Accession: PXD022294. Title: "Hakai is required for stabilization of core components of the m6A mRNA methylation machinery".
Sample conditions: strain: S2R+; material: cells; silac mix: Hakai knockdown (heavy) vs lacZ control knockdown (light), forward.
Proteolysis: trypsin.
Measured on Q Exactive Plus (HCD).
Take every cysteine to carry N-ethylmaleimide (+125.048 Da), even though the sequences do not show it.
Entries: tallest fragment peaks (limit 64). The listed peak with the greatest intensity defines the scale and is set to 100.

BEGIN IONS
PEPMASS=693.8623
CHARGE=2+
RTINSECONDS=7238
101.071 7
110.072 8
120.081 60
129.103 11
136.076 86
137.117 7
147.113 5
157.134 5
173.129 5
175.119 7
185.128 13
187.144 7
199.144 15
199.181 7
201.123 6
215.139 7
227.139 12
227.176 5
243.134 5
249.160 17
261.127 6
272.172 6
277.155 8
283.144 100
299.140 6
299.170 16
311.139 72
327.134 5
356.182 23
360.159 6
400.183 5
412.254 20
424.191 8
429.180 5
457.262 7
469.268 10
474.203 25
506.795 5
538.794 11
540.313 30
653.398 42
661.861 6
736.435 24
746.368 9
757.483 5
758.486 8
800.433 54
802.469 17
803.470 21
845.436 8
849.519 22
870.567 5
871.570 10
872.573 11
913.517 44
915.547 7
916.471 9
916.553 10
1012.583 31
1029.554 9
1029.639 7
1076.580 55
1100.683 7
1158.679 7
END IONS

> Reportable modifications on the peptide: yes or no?
Yes, the peptide has oxidation on M5 and a heavy SILAC label on R10.

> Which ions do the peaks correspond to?
185.128 -> y1 +R[Label:13C(6)15N(4)] | 299.170 -> y2 +N | 412.254 -> y3 +L | 540.313 -> y4 +Q | 653.398 -> y5 +I | 800.433 -> y6 +M[Oxidation] | 913.517 -> y7 +L | 457.262 -> y7 2+ | 1076.580 -> y8 +Y | 538.794 -> y8 2+ | 311.139 -> b2 +FY | 474.203 -> b3 +Y | 736.435 -> y6-CH4SO | 849.519 -> y7-CH4SO | 1012.583 -> y8-CH4SO | 506.795 -> y8-CH4SO 2+ | 283.144 -> a2 | 661.861 -> parent-CH4SO 2+ | 249.160 -> int YL-CO | 261.127 -> int LM[Oxidation] | 277.155 -> int YL | 299.140 -> int YY-CO | 327.134 -> int YY | 424.191 -> int YLM[Oxidation] | 101.071 -> imm. Q | 120.081 -> imm. F | 136.076 -> imm. Y

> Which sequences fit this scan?
FYYLM[Oxidation]IQLNR[Label:13C(6)15N(4)]
Assignment confidence: 99%

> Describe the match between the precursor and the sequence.
Computed m/z 693.8593, giving +4.3 ppm error.